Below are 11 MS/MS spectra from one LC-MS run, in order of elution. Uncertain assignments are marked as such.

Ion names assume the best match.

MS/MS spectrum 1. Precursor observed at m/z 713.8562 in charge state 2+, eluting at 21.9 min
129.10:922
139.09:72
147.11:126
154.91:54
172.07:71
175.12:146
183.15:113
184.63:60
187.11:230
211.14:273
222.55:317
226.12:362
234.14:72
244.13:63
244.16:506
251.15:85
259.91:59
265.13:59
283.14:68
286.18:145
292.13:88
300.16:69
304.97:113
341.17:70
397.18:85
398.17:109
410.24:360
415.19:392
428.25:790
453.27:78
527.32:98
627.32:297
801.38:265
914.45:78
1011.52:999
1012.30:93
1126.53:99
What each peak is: 175.12: y1+, 627.32: y7+, 801.38: y9+, 1011.52: y11+, 1126.53: y12+, 172.07: b2+, 300.16: b3+, 415.19: b4+, 283.14: b3-NH3+, 397.18: b4-H2O+, 398.17: b4-NH3+
Top candidate: GNKDPLSSPGGPGSR selected as M+1, 90%
Mods: none | Protein: Echinoderm microtubule-associated protein-like 3 (Eml3, Q8VC03) | Residues: 192-206 | Species: Mus musculus | Order not shown by the fragments: G1-N2, P5-L6, P9-S14

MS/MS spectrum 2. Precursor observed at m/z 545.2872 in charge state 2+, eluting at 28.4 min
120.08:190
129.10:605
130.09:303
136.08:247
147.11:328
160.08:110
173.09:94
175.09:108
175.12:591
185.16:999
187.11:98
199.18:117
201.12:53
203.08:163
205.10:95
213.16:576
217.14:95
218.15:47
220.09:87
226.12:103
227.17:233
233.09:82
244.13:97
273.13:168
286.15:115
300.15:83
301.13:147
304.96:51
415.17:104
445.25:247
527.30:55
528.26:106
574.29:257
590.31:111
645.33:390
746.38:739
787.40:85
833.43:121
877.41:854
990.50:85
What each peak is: 175.12: y1+, 574.29: y5+, 746.38: y7+, 877.41: y8+, 990.50: y9+, 213.16: b2+, 445.25: b4+, 645.33: b6+, 787.40: b8+, 286.15: y2-NH3+, 185.16: a2+, 173.09: int. TA, 205.10: int. MT-CO, 233.09: int. MT
Top candidate: VLMTAEAAQR, 99%
Mods: none | Precursor mass error: -4.6 ppm | Protein: Acetyl-CoA acetyltransferase, mitochondrial (Acat1, Q8QZT1) | Residues: 291-300 | Species: Mus musculus | Order not shown by the fragments: none

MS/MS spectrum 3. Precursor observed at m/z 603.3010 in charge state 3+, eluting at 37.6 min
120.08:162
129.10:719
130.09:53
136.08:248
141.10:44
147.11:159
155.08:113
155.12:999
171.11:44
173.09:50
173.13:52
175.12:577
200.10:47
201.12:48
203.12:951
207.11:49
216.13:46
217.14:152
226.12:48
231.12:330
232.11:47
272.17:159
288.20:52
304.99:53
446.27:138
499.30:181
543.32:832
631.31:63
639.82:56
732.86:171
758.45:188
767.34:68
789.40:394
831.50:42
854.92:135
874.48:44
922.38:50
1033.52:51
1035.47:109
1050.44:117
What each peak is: 175.12: y1+, 288.20: y2+, 446.27: y4+, 543.32: y5+, 272.17: y5++, 758.45: y7+, 639.82: y12++, 732.86: y14++, 789.40: y15++, 854.92: y16++, 231.12: b2+, 631.31: b6+, 1050.44: b10+, 203.12: a2+, 155.08: int. PG, 171.11: int. LG, 216.13: int. SK
Top candidate: VMLGETNPADSKPGTIR and a sodium ion in place of a proton (+21.982 Da), position not fixed by the fragments, 90%

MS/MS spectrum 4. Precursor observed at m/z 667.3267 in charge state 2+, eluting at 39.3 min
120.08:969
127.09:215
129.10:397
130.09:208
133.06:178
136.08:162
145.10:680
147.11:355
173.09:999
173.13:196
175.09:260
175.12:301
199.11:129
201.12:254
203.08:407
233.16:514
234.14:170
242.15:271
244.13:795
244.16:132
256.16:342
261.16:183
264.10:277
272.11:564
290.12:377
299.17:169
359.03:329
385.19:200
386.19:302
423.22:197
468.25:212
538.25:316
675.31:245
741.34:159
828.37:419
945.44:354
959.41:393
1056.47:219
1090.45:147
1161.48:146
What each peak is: 147.11: y1+, 423.22: y3+, 538.25: y4+, 675.31: y5+, 945.44: y8+, 261.16: b2+, 129.10: y1-H2O+, 130.09: y1-NH3+, 1056.47: y9-NH3+, 233.16: a2+, 120.08: imm(F)
Top candidate: IFQGNVHN(deam)FEK, 99%
Mods: deamidation on N8 | Precursor mass error: -5.5 ppm | Protein: U5 small nuclear ribonucleoprotein 40 kDa protein (Snrnp40, Q6PE01) | Residues: 277-287 | Species: Mus musculus | Order not shown by the fragments: I1-F2, G4-V6, F9-E10

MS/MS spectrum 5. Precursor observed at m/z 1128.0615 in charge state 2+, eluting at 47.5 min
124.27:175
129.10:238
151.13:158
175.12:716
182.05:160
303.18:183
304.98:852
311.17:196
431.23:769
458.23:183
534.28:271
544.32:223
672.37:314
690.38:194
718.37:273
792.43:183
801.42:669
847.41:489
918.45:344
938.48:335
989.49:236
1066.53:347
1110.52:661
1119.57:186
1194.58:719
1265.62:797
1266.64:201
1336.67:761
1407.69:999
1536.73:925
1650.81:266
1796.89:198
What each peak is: 175.12: y1+, 303.18: y2+, 431.23: y3+, 544.32: y4+, 672.37: y5+, 801.42: y6+, 938.48: y7+, 1066.53: y8+, 1194.58: y9+, 1265.62: y10+, 1336.67: y11+, 1407.69: y12+, 1536.73: y13+, 1796.89: y15+, 458.23: b4+, 718.37: b6+, 847.41: b7+, 918.45: b8+, 989.49: b9+, 311.17: b3-H2O+, 690.38: a6+
Top candidate: KAEEFLEAAAQQHEQLQQR selected as M+1, 99%
Mods: none | Protein: Synaptonemal complex central element protein 1 (Syce1, Q9D495) | Residues: 251-269 | Species: Mus musculus | Order not shown by the fragments: K1-E4, F5-L6

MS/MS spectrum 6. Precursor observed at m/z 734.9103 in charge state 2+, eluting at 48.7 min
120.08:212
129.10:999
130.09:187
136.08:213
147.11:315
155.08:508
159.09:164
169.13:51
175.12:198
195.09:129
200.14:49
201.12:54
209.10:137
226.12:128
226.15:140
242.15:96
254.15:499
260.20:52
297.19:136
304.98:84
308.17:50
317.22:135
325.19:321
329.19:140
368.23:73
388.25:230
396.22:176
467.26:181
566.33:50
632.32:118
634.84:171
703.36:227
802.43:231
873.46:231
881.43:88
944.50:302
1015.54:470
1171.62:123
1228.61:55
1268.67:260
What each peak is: 147.11: y1+, 260.20: y2+, 317.22: y3+, 388.25: y4+, 632.32: y6+, 703.36: y7+, 802.43: y8+, 873.46: y9+, 944.50: y10+, 1015.54: y11+, 1171.62: y13+, 1268.67: y14+, 634.84: y14++, 200.14: b2+, 297.19: b3+, 129.10: y1-H2O+, 130.09: y1-NH3+, 325.19: b8-NH3++, 155.08: int. PG, 226.12: int. APG, 242.15: int. VAA, 254.15: int. PGV, 396.22: int. PGVAA, 467.26: int. PGVAAA
Top candidate: KAPGVAAAVAEDAGLK selected as M+1, 99%
Mods: none | Protein: DCN1-like protein 5 (Dcun1d5, Q9CXV9) | Residues: 8-23 | Species: Mus musculus | Order not shown by the fragments: K1-A2, G4-V5, E11-D12

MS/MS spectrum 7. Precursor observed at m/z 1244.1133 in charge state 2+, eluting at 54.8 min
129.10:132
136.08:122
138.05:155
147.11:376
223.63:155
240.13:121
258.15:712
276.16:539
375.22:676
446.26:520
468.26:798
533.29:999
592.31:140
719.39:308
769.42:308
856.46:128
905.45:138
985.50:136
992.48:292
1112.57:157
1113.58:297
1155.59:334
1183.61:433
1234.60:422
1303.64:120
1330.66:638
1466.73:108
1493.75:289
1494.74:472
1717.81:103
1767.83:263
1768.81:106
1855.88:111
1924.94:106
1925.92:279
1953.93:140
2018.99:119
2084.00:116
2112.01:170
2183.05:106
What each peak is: 147.11: y1+, 276.16: y2+, 375.22: y3+, 446.26: y4+, 533.29: y5+, 719.39: y7+, 905.45: y9+, 992.48: y10+, 468.26: b4+, 769.42: b7+, 856.46: b8+, 1112.57: b10+, 1183.61: b11+, 592.31: b11++, 1330.66: b12+, 1493.75: b13+, 129.10: y1-H2O+, 258.15: y2-H2O+, 1234.60: prec-NH3++, 136.08: imm(Y), 1113.58: b10+ M+1, 1494.74: b13+ M+1
Top candidate: RPVDTSISQQAFYSGESVSAVEK selected as M+2, 99%
Mods: none | Protein: Meiosis-specific coiled-coil domain-containing protein MEIOC (Meioc, A2AG06) | Residues: 189-211 | Species: Mus musculus | Order not shown by the fragments: R1-D4, T5-I7, G15-E16, S17-V18

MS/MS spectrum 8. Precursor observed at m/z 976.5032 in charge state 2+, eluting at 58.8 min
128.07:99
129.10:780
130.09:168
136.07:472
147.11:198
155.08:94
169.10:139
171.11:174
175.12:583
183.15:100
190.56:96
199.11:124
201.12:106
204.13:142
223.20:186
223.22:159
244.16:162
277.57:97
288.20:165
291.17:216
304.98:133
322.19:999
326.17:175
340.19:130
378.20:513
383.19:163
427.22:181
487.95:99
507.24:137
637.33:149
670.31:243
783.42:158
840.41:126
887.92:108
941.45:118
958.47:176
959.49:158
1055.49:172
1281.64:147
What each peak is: 147.11: y1+, 204.13: y2+, 291.17: y3+, 378.20: y4+, 507.24: y5+, 670.31: y6+, 840.41: y8+, 941.45: y9+, 1055.49: y10+, 1281.64: y12+, 199.11: b2+, 427.22: b4+, 783.42: b7+, 129.10: y1-H2O+, 130.09: y1-NH3+, 171.11: a2+, 326.17: int. PLD, 136.07: imm(Y)
Top candidate: TPLDKDLINTGIYESSGK selected as M+1, 99%
Mods: none | Order not shown by the fragments: T1-P2, L3-D4, K5-D6, G11-I12

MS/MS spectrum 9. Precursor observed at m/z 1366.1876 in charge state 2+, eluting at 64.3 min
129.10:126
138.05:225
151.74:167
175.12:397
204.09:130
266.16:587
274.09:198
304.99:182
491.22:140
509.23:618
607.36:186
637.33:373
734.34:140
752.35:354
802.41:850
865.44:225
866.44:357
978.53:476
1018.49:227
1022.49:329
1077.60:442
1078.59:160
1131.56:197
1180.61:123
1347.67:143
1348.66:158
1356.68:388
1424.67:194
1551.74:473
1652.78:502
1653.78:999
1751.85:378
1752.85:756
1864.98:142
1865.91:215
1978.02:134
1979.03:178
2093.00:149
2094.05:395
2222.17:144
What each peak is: 175.12: y1+, 802.41: y9+, 1018.49: y11+, 1131.56: y12+, 1551.74: y16+, 1652.78: y17+, 1751.85: y18+, 1978.02: y20+, 509.23: b4+, 637.33: b5+, 752.35: b6+, 865.44: b7+, 978.53: b8+, 1077.60: b9+, 491.22: b4-H2O+, 1356.68: prec-NH3++, 266.16: int. HK, 866.44: b7+ M+1, 1653.78: y17+ M+1, 1752.85: y18+ M+1, 1979.03: y20+ M+1
Top candidate: EEIHKDLLVTGAYEITDQSGGAGGLR selected as M+2, 90%
Mods: none | Order not shown by the fragments: E1-H4, G11-E14, T16-D17, Q18-L25

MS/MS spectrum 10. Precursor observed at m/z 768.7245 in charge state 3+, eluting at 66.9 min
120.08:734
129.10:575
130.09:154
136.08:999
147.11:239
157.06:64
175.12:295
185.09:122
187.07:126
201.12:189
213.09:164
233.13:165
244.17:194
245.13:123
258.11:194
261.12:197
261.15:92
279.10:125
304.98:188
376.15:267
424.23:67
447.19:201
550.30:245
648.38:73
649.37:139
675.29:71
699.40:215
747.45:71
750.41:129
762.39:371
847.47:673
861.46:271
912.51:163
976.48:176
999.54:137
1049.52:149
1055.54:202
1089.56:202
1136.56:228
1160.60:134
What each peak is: 175.12: y1+, 550.30: y4+, 649.37: y5+, 750.41: y6+, 847.47: y7+, 424.23: y7++, 1049.52: y9+, 1136.56: y10+, 699.40: b6+, 1055.54: b10+, 120.08: imm(F)
Top candidate: KLLSQEPSN(deam)GISSDPTVFLDR, 90%
Mods: deamidation on N9 | Precursor mass error: -5.6 ppm | Protein: Transportin-3 (Tnpo3, Q6P2B1) | Residues: 594-614 | Species: Mus musculus | Order not shown by the fragments: K1-E6, P7-G10, S13-D14, F18-D20

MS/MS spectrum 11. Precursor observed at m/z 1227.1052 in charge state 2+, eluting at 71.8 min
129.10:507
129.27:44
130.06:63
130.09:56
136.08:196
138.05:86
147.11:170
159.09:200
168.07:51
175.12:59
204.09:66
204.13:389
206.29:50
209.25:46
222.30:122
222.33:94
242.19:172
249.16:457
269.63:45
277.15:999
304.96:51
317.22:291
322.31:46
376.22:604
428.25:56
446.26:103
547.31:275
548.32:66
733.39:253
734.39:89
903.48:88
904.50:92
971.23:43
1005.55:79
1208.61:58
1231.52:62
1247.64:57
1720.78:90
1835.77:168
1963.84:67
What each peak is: 147.11: y1+, 204.13: y2+, 317.22: y3+, 446.26: y4+, 547.31: y5+, 733.39: y6+, 277.15: b2+, 376.22: b3+, 129.10: y1-H2O+, 130.09: y1-NH3+, 428.25: y4-H2O+, 249.16: a2+, 242.19: int. IK, 136.08: imm(Y), 159.09: imm(W)
Top candidate: YLVIKDNEDDNQTGLWTELGK selected as M+2, 65%; or YLVIKDNEDDN(deam)QTGLWTELGK selected as M+1, 15%; or YLVIKDNEDDNQ(deam)TGLWTELGK selected as M+1, 5%
Protein: Glomulin (Glmn, Q8BZM1) | Residues: 478-498 | Species: Mus musculus

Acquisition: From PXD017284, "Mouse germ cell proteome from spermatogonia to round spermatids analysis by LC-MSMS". The sample under study is from Mus musculus. Sample conditions: material: male germ cells; fraction: fraction 2. Proteins were cut into peptides with trypsin. Instrument: Q Exactive HF (fragmentation by HCD).